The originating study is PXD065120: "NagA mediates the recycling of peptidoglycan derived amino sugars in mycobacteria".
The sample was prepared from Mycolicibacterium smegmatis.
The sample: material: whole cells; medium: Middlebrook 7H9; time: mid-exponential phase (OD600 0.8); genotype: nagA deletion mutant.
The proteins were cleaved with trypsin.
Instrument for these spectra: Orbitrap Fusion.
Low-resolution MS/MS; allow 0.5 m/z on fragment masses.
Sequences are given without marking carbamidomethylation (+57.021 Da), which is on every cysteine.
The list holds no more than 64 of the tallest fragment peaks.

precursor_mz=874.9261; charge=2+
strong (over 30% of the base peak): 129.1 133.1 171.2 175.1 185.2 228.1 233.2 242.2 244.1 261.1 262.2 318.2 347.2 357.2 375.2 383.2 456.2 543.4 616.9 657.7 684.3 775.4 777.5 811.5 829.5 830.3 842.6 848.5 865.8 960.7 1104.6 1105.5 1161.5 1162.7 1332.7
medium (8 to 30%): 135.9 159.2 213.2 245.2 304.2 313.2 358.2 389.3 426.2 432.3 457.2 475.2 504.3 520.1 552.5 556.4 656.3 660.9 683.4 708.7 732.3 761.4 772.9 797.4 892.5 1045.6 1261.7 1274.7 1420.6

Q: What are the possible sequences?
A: IFGVASETDPQETQAR
Assignment confidence: very high

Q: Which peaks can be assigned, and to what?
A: 175.1 -> y_1, 228.1 -> y_2-H2O, 233.2 -> a_2, 261.1 -> b_2, 318.2 -> b_3, 389.3 -> a_4, 475.2 -> y_4, 732.3 -> y_6, 829.5 -> y_7, 830.3 -> y_7 M+1, 865.8 -> parent-H2O^2+, 1045.6 -> y_9, 1261.7 -> y_11, 1274.7 -> b_12, 1332.7 -> y_12

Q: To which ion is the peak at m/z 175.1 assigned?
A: m/z 175.1 is labelled y_1, which refers to the last residue (R), charge 1+.

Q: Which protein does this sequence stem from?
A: Fe-dependent alcohol dehydrogenase (MSMEG_3006, A0QWN6), residues 339 to 354.

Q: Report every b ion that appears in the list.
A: b2, b3 and b12.